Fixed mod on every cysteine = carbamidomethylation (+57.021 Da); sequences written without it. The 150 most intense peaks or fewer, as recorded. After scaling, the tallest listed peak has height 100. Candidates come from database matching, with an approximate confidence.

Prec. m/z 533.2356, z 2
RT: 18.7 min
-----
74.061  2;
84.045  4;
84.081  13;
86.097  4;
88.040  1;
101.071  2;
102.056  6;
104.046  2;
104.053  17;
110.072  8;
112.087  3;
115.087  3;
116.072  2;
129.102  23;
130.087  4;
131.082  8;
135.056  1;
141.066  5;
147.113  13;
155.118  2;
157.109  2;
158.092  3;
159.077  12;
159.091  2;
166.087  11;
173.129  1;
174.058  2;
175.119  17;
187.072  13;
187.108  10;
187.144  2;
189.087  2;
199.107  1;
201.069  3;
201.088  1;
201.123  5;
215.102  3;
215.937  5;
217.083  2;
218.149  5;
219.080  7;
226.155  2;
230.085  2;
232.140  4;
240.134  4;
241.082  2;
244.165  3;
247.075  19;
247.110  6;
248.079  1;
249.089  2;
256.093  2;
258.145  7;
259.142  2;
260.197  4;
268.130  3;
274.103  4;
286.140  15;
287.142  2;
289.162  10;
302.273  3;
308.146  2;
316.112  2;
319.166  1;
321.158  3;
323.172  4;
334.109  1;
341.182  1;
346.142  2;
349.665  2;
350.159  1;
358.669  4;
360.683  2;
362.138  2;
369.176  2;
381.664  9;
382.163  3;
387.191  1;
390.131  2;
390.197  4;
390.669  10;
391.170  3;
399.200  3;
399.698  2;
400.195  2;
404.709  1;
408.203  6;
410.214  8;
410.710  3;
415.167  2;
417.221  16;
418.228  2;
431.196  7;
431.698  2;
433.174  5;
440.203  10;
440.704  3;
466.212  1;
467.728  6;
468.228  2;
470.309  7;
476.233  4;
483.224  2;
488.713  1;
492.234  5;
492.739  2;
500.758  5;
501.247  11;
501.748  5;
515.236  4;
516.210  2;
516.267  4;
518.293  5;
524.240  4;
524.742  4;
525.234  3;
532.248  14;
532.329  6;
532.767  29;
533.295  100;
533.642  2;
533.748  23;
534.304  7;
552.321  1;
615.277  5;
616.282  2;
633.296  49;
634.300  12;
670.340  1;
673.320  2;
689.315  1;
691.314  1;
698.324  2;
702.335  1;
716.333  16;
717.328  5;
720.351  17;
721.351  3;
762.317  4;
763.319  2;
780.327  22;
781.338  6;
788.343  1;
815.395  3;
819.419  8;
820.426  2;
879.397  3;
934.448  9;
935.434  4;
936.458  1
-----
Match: ADVM(+15.99)TDQGGR, almost certain, 99%
Mods: oxidation on M4
Monoisotopic mass: 1064.4557 Da
Mass error: +0.9 ppm
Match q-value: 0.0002
From protein: RRM domain-containing protein (Esi_0174_0047, D8LGN3)
Residues: 181-190
Taxon: Ectocarpus siliculosus
Assigned peaks: T immonium (74.061) | Q-NH3 immonium (84.045) | D immonium (88.040) | Q immonium (101.071) | M immonium (104.053) | R-NH3 immonium (112.087) | y1-H2O+ (157.109) | y1-NH3+ (158.092) | a2+ (159.077) | y1+ (175.119) | b2+ (187.072) | int(DV-CO) (187.108) | int(TD-CO) (189.087) | int(DV) (215.102) | int(TD) (217.083) | y2+ (232.140) | int(VM(+15.99)) (247.110) | int(M(+15.99)T) (249.089) | a3+ (258.145) | b3-H2O+ (268.130) | b3+ (286.140) | b3+ M+1 (287.142) | y3+ (289.162) | y6-H2O++ (308.146) | y7-CH4SO++ (358.669) | int(DVM(+15.99)) (362.138) | b4-CH4SO+ (369.176) | y7-H2O++ (381.664) | y7-H2O++ M+1 (382.163) | y7++ (390.669) | y7++ M+1 (391.170) | y4-NH3+ (400.195) | y8-CH4SO++ (408.203) | b4-H2O+ (415.167) | y4+ (417.221) | y8-H2O++ (431.196) | y8-H2O++ M+1 (431.698) | b4+ (433.174) | y8++ (440.203) | y8++ M+1 (440.704) | y9-H2O++ (488.713) | b5-H2O+ (516.210) | y6+ (633.296) | y6+ M+1 (634.300) | y7-CH4SO+ (716.333) | y7-H2O+ (762.317) | y7-H2O+ M+1 (763.319) | y7+ (780.327) | y8-CH4SO+ (815.395) | y8+ (879.397)

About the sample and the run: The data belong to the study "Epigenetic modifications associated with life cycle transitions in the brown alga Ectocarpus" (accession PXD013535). Source species: Ectocarpus siliculosus. Sample details: strain: Ec32; material: histones from isolated nuclei; extract: acid-extracted histones, SDS-PAGE gel band, protease digest. The digestion used trypsin. The instrument was Q Exactive HF-X, and the fragmentation method was HCD.